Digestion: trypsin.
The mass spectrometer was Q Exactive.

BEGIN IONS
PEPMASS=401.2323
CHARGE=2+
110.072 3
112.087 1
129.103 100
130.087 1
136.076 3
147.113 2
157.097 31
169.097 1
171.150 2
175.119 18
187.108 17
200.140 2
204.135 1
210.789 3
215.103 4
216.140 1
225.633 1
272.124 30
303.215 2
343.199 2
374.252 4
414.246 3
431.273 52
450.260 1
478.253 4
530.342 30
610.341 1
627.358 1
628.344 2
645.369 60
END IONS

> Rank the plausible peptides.
GVDVGAKR
Certainty: confident
Next best: n/a

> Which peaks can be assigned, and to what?
129.10: a2
645.37: y6
431.27: y4
157.10: b2
272.12: b3
530.34: y5
175.12: y1
187.11: VD-CO internal
215.10: VD internal
374.25: y3
414.25: y4-NH3
303.22: y2
628.34: y6-NH3
200.14: AK internal
112.09: immonium R-NH3
216.14: y4++

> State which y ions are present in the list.
y1, y2, y3, y4, y5 and y6.

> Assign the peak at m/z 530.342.
The ion y5 gives the peak at m/z 530.342; it corresponds to the last 5 residues (VGAKR), charge 1+.

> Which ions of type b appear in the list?
b2 and b3.